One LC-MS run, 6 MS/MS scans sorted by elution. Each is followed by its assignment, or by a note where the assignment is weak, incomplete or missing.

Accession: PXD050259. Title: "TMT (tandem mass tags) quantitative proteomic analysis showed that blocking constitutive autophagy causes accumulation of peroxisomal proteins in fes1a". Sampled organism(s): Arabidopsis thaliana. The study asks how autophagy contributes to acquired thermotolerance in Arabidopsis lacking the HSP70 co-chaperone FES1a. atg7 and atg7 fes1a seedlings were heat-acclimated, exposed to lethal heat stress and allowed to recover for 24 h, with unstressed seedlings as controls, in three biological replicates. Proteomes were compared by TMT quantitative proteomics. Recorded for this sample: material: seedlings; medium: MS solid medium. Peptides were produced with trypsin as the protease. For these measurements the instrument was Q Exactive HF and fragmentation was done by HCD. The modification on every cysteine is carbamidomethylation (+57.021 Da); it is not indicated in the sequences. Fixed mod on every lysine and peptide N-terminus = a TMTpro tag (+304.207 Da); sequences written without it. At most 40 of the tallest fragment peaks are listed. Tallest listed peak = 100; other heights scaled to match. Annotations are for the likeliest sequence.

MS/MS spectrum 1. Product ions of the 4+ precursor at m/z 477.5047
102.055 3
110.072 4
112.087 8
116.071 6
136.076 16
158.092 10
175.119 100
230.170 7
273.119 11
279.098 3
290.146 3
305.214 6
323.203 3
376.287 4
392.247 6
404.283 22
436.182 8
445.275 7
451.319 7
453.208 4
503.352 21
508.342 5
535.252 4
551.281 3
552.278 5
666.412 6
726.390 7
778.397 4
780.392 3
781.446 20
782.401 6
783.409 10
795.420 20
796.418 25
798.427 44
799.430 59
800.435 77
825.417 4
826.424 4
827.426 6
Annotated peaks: 102.06 -> imm. E; 110.07 -> imm. H; 305.21 -> cleaved tag; 323.20 -> y3^2+; 392.25 -> b1; 451.32 -> y1; 508.34 -> y2
Top hit: SPEEVTGEEHGK (fair, 70%); else SYGVDELLERHER (speculative, 5%)

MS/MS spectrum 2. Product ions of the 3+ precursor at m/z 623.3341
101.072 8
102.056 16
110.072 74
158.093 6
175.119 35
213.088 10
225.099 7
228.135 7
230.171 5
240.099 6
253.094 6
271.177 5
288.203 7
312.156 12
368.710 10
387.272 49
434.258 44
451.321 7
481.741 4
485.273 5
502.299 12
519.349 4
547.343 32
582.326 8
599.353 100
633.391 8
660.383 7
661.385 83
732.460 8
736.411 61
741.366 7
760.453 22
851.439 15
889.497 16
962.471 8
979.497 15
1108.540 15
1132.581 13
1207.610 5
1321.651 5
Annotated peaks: 101.07 -> imm. Q; 102.06 -> imm. E; 110.07 -> imm. H; 158.09 -> y1-NH3; 175.12 -> y1; 213.09 -> internal-PD; 225.10 -> internal-DH-CO; 228.14 -> internal-LN; 253.09 -> internal-DH; 271.18 -> y2-NH3; 288.20 -> y2; 312.16 -> internal-PDV; 368.71 -> y6^2+; 387.27 -> y3; 434.26 -> b1; 481.74 -> y8-NH3^2+; 485.27 -> y4-NH3; 502.30 -> y4; 519.35 -> a2; 547.34 -> b2; 582.33 -> y5-NH3; 599.35 -> y5; 633.39 -> a3; 661.39 -> b3; 732.46 -> a4; 736.41 -> y6; 741.37 -> b10^2+; 760.45 -> b4; 851.44 -> y7; 889.50 -> b5; 962.47 -> y8-NH3; 979.50 -> y8; 1108.54 -> y9; 1132.58 -> b7; 1207.61 -> y10; 1321.65 -> y11
Top hit: ELNVEQDHPDVLR (firm, 99%)
Mods: only the fixed ones
Elemental formula: C74[13C]7H131N21[15N]2O27
Residues the ladder does not order: none

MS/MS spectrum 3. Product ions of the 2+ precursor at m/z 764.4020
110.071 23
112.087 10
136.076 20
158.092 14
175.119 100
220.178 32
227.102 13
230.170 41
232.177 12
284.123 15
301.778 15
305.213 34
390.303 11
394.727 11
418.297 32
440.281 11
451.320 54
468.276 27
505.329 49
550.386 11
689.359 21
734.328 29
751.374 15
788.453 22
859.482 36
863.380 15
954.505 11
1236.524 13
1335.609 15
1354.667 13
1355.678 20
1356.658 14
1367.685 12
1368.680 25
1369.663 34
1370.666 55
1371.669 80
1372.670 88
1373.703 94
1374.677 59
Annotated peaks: 112.09 -> imm. R-NH3; 136.08 -> imm. Y; 158.09 -> y1-NH3; 175.12 -> y1; 305.21 -> cleaved tag; 440.28 -> a1; 468.28 -> b1; 689.36 -> y7
Top hit: YIEEGGLTGER (good, 90%)
Mods: only the fixed ones
Elemental formula: C60[13C]7H107N15[15N]2O23
Residues the ladder does not order: I2-E4, G5-E10

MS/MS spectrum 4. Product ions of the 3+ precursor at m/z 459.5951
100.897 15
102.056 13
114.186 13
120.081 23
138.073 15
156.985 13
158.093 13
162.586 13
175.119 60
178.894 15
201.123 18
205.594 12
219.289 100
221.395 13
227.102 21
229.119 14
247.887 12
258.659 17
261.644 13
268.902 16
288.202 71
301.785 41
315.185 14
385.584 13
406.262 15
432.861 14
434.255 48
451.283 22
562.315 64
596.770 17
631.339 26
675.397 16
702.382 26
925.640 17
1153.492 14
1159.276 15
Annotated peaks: 102.06 -> imm. E; 158.09 -> y1-NH3; 175.12 -> y1; 201.12 -> internal-DL-CO; 229.12 -> internal-DL; 258.66 -> y4^2+; 288.20 -> y2; 406.26 -> a1; 434.26 -> b1; 562.32 -> b2; 631.34 -> y5; 675.40 -> b3; 702.38 -> y6
Top hit: EQLADLDLR (firm, 99%)
Mods: only the fixed ones
Elemental formula: C53[13C]7H102N14[15N]2O20
Residues the ladder does not order: L6-D7

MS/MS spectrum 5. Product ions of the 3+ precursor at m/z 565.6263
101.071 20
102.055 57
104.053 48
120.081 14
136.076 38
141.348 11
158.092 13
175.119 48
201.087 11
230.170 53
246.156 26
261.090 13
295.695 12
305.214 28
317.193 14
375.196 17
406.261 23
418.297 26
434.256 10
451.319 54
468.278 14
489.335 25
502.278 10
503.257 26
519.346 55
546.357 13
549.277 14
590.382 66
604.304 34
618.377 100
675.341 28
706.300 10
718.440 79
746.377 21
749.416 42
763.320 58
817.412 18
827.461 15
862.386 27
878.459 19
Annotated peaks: 102.06 -> imm. E; 104.05 -> imm. M; 158.09 -> y1-NH3; 175.12 -> y1; 201.09 -> internal-AE; 246.16 -> y2; 261.09 -> internal-EM; 305.21 -> cleaved tag; 317.19 -> y3; 418.30 -> b1; 489.34 -> b2; 503.26 -> y5; 590.38 -> a3; 604.30 -> y6; 618.38 -> b3; 675.34 -> y7; 746.38 -> y8; 749.42 -> b4; 817.41 -> y9; 878.46 -> b5
Top hit: IAEMEAAATGEAAR (firm, 99%)
Mods: only the fixed ones
Elemental formula: C64[13C]7H120N18[15N]2O25S
Residues the ladder does not order: G10-E11
Probably mixed in: TLAQIVGSEDEAR [z=3] - 375.20 -> y3; 519.35 -> b2; 706.30 -> y6; 718.44 -> b4; 763.32 -> y7; 862.39 -> y8

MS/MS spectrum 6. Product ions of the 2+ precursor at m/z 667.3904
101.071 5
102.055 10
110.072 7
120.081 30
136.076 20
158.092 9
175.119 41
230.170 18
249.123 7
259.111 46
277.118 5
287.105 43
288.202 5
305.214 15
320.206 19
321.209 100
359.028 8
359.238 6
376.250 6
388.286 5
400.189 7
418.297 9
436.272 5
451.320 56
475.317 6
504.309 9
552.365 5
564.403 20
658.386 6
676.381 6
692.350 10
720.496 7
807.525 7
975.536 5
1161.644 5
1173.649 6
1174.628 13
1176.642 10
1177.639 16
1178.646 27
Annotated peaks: 102.06 -> imm. E; 158.09 -> y1-NH3; 175.12 -> y1; 305.21 -> cleaved tag; 359.24 -> y3; 418.30 -> b1; 658.39 -> y6; 676.38 -> b3; 975.54 -> b6
Top hit: LEEVAEIAR (good, 90%)
Mods: only the fixed ones
Elemental formula: C52[13C]7H101N13[15N]2O19
From protein: 11-beta-hydroxysteroid dehydrogenase 1A (HSD1, P0DKC5)
Protein positions: 84-92
Protein's organism: Arabidopsis thaliana
Residues the ladder does not order: V4-E6, I7-A8